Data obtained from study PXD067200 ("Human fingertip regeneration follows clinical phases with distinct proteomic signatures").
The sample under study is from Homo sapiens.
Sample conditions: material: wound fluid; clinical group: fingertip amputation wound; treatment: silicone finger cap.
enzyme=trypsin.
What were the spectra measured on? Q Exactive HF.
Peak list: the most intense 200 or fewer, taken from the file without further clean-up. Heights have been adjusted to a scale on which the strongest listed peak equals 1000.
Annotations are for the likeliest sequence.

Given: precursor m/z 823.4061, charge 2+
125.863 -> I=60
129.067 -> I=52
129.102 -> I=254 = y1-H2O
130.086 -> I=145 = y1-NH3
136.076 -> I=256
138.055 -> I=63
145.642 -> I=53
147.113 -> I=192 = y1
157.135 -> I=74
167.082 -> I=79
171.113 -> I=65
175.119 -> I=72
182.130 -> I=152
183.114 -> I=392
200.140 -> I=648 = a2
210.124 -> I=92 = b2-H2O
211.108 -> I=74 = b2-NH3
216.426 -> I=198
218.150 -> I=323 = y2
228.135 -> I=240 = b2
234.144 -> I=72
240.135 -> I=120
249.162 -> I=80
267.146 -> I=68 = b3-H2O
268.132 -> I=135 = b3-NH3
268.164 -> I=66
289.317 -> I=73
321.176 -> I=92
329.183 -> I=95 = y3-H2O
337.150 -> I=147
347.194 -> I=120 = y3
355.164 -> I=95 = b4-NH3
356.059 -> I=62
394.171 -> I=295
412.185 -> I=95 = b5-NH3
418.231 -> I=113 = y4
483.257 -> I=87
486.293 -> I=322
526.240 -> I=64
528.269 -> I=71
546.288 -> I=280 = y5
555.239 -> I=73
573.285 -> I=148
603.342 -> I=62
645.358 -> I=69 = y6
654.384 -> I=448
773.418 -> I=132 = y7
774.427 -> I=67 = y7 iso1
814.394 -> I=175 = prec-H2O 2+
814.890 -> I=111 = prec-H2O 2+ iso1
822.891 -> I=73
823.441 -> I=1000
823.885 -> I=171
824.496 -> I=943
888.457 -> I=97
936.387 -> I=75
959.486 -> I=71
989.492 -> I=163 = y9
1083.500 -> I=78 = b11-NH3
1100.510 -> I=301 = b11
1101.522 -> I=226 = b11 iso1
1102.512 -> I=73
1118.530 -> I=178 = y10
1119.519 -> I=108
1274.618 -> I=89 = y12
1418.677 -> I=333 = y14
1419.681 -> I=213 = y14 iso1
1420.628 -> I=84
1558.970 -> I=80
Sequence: QVGSGVT(fo)TDQVQAEAK
Confidence: 90%
Competing matches: none
Molecular formula: C67H112N20O28
Calculated monoisotopic mass: 1644.7955 Da
Bond coverage: 11 of 15
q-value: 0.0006